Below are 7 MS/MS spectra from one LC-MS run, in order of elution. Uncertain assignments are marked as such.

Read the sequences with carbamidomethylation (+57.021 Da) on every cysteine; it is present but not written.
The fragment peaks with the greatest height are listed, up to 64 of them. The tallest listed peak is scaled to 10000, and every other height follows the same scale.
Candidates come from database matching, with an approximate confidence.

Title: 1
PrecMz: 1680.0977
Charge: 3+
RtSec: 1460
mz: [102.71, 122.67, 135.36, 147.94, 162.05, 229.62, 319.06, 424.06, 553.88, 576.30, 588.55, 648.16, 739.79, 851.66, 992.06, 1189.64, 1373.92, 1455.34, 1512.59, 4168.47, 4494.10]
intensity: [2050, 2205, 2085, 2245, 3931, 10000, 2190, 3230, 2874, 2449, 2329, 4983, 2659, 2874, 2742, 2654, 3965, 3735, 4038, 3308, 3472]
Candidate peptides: no confident match

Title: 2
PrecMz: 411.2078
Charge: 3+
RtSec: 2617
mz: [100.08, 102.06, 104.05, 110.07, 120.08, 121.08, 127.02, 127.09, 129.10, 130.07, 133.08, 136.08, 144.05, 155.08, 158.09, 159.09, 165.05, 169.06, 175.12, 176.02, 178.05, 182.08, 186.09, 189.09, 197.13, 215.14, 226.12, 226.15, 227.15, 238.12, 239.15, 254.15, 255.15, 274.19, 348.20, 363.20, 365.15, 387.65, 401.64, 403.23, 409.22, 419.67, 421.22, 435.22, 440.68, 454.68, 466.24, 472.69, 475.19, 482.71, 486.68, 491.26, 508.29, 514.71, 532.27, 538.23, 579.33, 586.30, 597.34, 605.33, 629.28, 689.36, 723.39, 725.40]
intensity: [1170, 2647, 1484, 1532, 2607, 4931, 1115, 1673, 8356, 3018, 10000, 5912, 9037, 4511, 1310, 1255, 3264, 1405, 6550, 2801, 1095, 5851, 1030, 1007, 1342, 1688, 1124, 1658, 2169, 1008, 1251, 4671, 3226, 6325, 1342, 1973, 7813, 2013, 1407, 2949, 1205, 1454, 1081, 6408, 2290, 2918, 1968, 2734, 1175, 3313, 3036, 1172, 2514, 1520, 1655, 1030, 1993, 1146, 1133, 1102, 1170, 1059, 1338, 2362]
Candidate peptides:
1) KVGWDNEEVR [fairly confident]
Identified fragments: 175.12 = y1, 274.19 = y2, 403.23 = y3, 532.27 = y4, 586.30 = b5, 158.09 = y1-NH3, 629.28 = y5-NH3, 102.06 = immonium E, 159.09 = immonium W

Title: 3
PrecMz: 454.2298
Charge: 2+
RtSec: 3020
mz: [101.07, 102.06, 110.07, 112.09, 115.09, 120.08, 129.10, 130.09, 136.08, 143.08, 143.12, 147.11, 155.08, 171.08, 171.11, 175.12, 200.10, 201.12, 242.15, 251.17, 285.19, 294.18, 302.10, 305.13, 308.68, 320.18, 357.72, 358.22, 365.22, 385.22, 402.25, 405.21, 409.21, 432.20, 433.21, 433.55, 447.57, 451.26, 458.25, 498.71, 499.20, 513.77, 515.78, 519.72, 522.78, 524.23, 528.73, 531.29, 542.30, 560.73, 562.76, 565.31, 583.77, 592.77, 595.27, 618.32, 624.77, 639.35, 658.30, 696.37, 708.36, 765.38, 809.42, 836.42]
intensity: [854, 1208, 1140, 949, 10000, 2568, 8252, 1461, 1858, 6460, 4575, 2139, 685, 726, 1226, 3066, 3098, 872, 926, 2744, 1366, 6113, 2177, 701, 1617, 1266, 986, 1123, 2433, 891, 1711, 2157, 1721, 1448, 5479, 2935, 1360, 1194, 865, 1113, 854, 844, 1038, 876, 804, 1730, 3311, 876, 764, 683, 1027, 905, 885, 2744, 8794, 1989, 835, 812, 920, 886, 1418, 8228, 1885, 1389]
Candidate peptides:
1) AAGIADDFK [confident]
Identified fragments: 147.11 = y1, 294.18 = y2, 409.21 = y3, 524.23 = y4, 595.27 = y5, 708.36 = y6, 765.38 = y7, 836.42 = y8, 143.08 = b2, 200.10 = b3, 129.10 = y1-H2O, 130.09 = y1-NH3, 115.09 = a2, 242.15 = internal AGI, 302.10 = internal ADD, 120.08 = immonium F

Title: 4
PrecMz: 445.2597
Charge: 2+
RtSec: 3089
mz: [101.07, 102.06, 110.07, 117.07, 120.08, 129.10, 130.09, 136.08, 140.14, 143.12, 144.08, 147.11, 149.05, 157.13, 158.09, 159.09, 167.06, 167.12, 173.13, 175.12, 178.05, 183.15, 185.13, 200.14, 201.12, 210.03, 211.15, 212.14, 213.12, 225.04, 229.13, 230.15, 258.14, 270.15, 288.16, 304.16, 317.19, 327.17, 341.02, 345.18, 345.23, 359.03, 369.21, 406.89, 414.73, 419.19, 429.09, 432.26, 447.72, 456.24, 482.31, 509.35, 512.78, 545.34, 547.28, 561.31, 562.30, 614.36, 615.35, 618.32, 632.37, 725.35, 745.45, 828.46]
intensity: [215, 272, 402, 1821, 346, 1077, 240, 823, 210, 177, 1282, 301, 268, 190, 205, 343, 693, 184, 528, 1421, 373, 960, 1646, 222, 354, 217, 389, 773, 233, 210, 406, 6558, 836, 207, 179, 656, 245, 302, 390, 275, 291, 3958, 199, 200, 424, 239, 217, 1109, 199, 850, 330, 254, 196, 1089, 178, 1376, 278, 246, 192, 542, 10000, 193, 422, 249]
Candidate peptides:
1) KESKLER [tentative]
Identified fragments: 175.12 = y1, 304.16 = y2, 545.34 = y4, 632.37 = y5, 258.14 = b2, 345.18 = b3, 158.09 = y1-NH3, 614.36 = y5-H2O, 615.35 = y5-NH3, 327.17 = b3-H2O, 230.15 = a2, 102.06 = immonium E

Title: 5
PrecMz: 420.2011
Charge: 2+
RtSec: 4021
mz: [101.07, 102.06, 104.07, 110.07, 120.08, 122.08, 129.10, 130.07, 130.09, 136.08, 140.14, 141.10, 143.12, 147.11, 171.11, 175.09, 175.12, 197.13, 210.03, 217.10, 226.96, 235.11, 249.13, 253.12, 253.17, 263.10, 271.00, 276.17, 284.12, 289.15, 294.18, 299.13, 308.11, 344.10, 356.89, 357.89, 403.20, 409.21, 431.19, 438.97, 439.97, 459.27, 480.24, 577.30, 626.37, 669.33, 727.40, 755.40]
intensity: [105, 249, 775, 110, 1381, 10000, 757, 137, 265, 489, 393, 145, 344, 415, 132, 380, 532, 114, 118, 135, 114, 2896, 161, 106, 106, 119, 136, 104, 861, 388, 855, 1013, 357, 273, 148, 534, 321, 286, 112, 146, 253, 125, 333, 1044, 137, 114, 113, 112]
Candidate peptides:
1) DFPADFK [confident]
Identified fragments: 147.11 = y1, 294.18 = y2, 409.21 = y3, 480.24 = y4, 577.30 = y5, 289.15 = y5^2, 263.10 = b2, 431.19 = b4, 129.10 = y1-H2O, 130.09 = y1-NH3, 276.17 = y2-H2O, 235.11 = a2, 403.20 = a4, 284.12 = internal PAD, 120.08 = immonium F

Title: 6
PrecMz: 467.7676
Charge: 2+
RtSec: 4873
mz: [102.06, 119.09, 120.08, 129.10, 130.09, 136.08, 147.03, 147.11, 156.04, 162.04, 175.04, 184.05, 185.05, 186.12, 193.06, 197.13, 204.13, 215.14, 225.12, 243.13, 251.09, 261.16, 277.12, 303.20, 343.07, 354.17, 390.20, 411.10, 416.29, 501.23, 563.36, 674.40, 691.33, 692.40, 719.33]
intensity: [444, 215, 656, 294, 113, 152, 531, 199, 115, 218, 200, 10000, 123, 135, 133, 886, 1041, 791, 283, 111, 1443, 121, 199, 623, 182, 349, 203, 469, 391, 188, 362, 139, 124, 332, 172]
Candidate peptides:
1) ELEFLVGK [confident]
Identified fragments: 147.11 = y1, 204.13 = y2, 303.20 = y3, 416.29 = y4, 563.36 = y5, 692.40 = y6, 243.13 = b2, 129.10 = y1-H2O, 130.09 = y1-NH3, 186.12 = y2-H2O, 674.40 = y6-H2O, 225.12 = b2-H2O, 354.17 = b3-H2O, 501.23 = b4-H2O, 102.06 = a1, 215.14 = a2, 390.20 = internal LEF, 120.08 = immonium F

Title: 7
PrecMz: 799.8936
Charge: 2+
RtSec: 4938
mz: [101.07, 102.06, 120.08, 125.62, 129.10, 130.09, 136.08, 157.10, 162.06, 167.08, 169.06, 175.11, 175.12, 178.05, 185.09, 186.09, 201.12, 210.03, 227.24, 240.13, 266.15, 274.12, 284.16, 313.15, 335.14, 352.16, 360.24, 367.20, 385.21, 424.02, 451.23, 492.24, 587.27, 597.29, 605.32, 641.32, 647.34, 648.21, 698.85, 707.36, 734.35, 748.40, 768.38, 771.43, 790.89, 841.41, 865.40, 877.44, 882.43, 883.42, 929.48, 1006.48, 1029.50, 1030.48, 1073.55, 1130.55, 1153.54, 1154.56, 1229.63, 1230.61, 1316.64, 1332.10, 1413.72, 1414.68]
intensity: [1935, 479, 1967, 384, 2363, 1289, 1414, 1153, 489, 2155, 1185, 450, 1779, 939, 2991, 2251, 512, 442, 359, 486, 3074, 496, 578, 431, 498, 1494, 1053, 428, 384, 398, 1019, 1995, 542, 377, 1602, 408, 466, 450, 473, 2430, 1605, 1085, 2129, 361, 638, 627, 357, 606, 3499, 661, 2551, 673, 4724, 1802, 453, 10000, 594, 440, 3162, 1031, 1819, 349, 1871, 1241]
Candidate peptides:
1) ANPSVTFNYLSTER [confident]
Identified fragments: 175.12 = y1, 492.24 = y4, 605.32 = y5, 768.38 = y6, 882.43 = y7, 1029.50 = y8, 1130.55 = y9, 1229.63 = y10, 1316.64 = y11, 1413.72 = y12, 707.36 = y12^2, 186.09 = b2, 865.40 = y7-NH3, 698.85 = y12-NH3^2, 169.06 = b2-NH3, 352.16 = b4-H2O, 451.23 = b5-H2O, 790.89 = precursor-H2O^2, 157.10 = internal PS-CO, 167.08 = internal PS-H2O, 185.09 = internal PS, 201.12 = internal VT, 266.15 = internal PSV-H2O, 284.16 = internal PSV, 385.21 = internal PSVT, 102.06 = immonium E, 120.08 = immonium F, 136.08 = immonium Y

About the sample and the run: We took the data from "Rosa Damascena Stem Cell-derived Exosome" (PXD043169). The sample under study is from Rosa x damascena. Proteomic profiling of exosomes derived from Rosa damascena stem cells. Exosome proteins were separated by SDS-PAGE and the gel was cut into molecular-weight fractions that were digested and analysed by LC-MS/MS. Proteins lysed in SDS buffer by boiling, quantified by BCA, 20 µg separated by 12% SDS-PAGE, gel sliced into molecular-weight fractions, reduced, alkylated, in-gel trypsin digested, peptides extracted; LC-MS/MS on Q Exactive. Recorded for this sample: material: stem cell-derived exosome; extract: SDS-PAGE in-gel tryptic digest. Enzyme: trypsin. Tandem mass spectra were obtained on Q Exactive.